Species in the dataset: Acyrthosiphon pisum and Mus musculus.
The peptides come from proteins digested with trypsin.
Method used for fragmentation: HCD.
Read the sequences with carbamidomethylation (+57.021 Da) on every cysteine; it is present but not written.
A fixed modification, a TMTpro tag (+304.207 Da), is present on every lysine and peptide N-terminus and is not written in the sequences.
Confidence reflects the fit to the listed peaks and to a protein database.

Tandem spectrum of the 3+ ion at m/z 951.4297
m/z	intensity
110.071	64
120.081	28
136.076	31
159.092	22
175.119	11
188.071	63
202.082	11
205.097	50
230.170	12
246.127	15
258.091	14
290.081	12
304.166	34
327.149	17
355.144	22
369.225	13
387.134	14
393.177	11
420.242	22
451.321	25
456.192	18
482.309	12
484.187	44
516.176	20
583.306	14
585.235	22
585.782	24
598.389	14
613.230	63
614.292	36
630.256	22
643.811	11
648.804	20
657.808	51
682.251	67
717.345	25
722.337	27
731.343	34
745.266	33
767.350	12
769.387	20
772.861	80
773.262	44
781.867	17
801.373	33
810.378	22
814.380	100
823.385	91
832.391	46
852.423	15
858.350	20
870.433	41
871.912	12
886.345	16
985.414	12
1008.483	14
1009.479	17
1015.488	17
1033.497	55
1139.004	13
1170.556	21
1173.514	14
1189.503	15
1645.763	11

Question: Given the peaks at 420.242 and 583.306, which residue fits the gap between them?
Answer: A difference of 163.064 is observed; it matches tyrosine (Y), residue mass 163.063.

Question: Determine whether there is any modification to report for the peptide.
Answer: No reportable modification.

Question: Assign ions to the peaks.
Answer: {"205.097": "y1 +W", "304.166": "y2 +V", "1189.503": "y9", "420.242": "b1 +D", "583.306": "b2 +Y", "769.387": "b3 +W", "870.433": "b4 +T", "1033.497": "b5 +Y", "1170.556": "b6 +H", "585.782": "b6(2+)", "614.292": "b7(2+) +G", "657.808": "b8(2+) +S", "731.343": "b9(2+) +F", "781.867": "b10(2+) +T", "832.391": "b11(2+) +T", "852.423": "b4-H2O", "1015.488": "b5-H2O", "648.804": "b8-H2O(2+)", "722.337": "b9-H2O(2+)", "772.861": "b10-H2O(2+)", "1645.763": "b11-H2O", "823.385": "b11-H2O(2+)", "871.912": "b12-H2O(2+)", "258.091": "internal-PC", "290.081": "internal-CE", "355.144": "internal-PPC", "387.134": "internal-PCE", "393.177": "internal-GSFT", "456.192": "internal-TPPC", "484.187": "internal-PPCE", "516.176": "internal-PCEE", "613.230": "internal-PPCEE", "773.262": "internal-PPCEEC", "110.071": "immonium H", "120.081": "immonium F", "136.076": "immonium Y", "159.092": "immonium W"}

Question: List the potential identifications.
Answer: DYWTYHGSFTTPPCEECIVW (99%)

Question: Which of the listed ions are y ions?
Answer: y1, y2 and y9.